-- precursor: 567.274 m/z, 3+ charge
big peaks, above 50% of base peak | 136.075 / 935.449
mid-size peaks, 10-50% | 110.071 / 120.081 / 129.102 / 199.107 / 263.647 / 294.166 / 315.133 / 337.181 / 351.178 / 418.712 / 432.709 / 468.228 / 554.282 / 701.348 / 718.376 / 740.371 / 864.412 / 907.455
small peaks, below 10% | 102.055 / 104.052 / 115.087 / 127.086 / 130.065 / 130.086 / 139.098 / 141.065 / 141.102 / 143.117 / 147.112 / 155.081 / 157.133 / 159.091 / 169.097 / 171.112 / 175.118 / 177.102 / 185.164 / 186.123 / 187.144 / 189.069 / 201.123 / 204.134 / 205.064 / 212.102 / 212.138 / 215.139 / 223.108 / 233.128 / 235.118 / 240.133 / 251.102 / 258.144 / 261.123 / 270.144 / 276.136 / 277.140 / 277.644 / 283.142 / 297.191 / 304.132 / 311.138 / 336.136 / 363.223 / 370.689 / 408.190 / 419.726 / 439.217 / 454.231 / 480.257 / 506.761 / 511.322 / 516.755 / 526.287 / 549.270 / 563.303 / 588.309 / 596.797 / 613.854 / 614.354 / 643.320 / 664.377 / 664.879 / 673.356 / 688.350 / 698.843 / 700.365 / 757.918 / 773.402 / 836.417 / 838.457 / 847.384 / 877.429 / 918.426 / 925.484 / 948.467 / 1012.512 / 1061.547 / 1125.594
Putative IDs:
1. M[Oxidation]GVGFMLAHPYGFTR (secure)
Formula: C78H114N20O19S2
Explained intensity: 22%
Backbone bonds with an ion: 10 of 14
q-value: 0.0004
Residues whose order the peaks leave open: M1-G2, G4-F5, G12-T14
Marked peaks: [(104.052, "imm M"), (110.071, "imm H"), (120.081, "imm F"), (136.075, "imm Y"), (141.065, "b2-CH4SO"), (175.118, "y1"), (205.064, "b2"), (240.133, "b3-CH4SO"), (276.136, "a3"), (304.132, "b3"), (336.136, "internal-GFM"), (370.689, "y6^2+"), (439.217, "y7^2+"), (480.257, "y4"), (596.797, "y10^2+"), (643.320, "y5"), (688.350, "b7-CH4SO"), (698.843, "y12^2+"), (740.371, "y6"), (877.429, "y7"), (948.467, "y8"), (1061.547, "y9")]

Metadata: Proteins were proteolysed with trypsin. Recorded on Q Exactive HF-X.